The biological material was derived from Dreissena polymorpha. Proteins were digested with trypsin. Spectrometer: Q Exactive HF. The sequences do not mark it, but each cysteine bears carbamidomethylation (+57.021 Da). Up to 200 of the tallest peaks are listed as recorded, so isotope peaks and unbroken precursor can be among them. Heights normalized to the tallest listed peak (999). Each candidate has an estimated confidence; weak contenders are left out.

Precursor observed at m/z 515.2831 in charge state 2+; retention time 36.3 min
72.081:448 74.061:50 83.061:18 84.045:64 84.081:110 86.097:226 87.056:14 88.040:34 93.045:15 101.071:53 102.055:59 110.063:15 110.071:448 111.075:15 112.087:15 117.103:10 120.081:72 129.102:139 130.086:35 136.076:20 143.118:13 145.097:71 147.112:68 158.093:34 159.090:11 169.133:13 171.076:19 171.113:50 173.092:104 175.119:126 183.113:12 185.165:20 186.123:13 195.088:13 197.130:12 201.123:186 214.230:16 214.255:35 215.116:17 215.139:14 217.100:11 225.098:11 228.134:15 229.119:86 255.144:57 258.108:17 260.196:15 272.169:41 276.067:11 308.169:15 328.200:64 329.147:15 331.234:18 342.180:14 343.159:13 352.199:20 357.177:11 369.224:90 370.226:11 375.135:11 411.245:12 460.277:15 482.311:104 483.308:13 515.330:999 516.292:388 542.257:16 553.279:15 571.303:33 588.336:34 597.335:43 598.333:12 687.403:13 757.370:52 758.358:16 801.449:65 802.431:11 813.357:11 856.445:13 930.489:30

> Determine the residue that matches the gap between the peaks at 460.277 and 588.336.
The gap equals 128.059 and corresponds to glutamine (Q), which has a residue mass of 128.059.

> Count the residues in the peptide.
Its length is 9 residues.

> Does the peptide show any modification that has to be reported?
No, there is none to report.

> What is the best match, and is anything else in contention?
VENVQEALK (0.99)

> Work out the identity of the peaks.
immonium V = 72.081, immonium L/I = 86.097, a2 = 201.123, y1-H2O = 129.102, immonium K-NH3 = 84.081, b2 = 229.119, y1 = 147.112, y7 = 801.449, immonium E-H2O = 84.045, immonium E = 102.055, immonium Q = 101.071, y1-NH3 = 130.086, y5 = 588.336, y5-NH3 = 571.303, y8 = 930.489, y3 = 331.234, internal QEA = 329.147, y4 = 460.277, y2 = 260.196, internal NVQ = 342.180, immonium N = 87.056, y6 = 687.403, b3 = 343.159, internal VQE = 357.177

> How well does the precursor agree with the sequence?
That is an error of +1.4 ppm, since the calculated m/z is 515.2824.

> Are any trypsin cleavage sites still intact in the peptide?
There are none.